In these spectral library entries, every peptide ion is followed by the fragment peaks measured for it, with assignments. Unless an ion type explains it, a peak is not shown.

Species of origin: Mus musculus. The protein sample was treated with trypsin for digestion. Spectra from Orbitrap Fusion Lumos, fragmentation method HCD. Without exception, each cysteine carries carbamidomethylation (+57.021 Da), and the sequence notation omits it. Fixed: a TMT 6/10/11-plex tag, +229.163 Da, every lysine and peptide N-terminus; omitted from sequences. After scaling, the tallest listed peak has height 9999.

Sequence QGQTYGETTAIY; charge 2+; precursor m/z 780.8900
136.076 : 2656 immonium Y
159.076 : 940 internal-GE-28
187.071 : 3545 internal-GE
230.170 : 8500 whole tag
358.228 : 1334 b1
515.312 : 2998 a3
543.308 : 4170 b3
616.362 : 1106 a4
626.345 : 2300 b4-18
644.355 : 9999 b4
789.408 : 1774 b5-18
807.418 : 7084 b5
864.440 : 8661 b6
965.488 : 1671 a7
993.483 : 6313 b7
1076.521 : 1317 b8-18
1094.530 : 2467 b8
1177.566 : 1767 b9-18
1195.577 : 1107 b9
Confidence: firm, 99%

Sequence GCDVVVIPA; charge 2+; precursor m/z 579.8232
187.108 : 7011 y2
230.170 : 3366 whole tag
300.192 : 220 y3
562.249 : 4914 b3
633.321 : 325 a4
661.317 : 7045 b4
732.391 : 1006 a5
760.385 : 9999 b5
831.458 : 718 a6
859.453 : 5112 b6
972.536 : 204 b7
Confidence: good, 95%